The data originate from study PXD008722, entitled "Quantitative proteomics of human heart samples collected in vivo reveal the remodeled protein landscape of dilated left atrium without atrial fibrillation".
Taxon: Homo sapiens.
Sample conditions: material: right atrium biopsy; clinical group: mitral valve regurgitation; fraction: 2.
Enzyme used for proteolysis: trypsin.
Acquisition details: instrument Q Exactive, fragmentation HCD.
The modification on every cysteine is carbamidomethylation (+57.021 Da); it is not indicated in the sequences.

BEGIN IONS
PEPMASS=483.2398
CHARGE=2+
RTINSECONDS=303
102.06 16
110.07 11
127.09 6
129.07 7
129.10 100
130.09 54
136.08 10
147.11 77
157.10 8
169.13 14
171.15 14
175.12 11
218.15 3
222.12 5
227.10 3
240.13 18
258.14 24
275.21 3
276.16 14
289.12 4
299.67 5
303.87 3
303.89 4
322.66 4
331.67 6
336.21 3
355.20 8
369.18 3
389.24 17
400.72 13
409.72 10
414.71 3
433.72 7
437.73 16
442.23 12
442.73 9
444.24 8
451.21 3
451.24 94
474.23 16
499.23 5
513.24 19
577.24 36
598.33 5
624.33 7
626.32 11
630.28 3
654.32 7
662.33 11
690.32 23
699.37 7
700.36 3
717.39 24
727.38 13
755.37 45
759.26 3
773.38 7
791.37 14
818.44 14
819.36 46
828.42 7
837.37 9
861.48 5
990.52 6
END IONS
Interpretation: M(+15.99)TGRDIEK
Estimated probability: 0.99
Precursor error: +0.3 ppm
From protein: Annexin A11 (ANXA11, P50995)
Location: 401-408
Species: Homo sapiens
Neutral mass: 964.465 Da
Assigned peaks: 102.06 immonium E | 129.10 y1-H2O+ | 130.09 y1-NH3+ | 147.11 y1+ | 258.14 y2-H2O+ | 276.16 y2+ | 289.12 b5++ | 389.24 y3+ | 400.72 y7-H2O++ | 409.72 y7++ | 451.24 precursor-CH4SO++ | 474.23 precursor-H2O++ | 513.24 b5-CH4SO+ | 577.24 b5+ | 626.32 b6-CH4SO+ | 662.33 a6+ | 690.32 b6+ | 700.36 y6-NH3+ | 717.39 y6+ | 755.37 b7-CH4SO+ | 791.37 a7+ | 818.44 y7+ | 819.36 b7+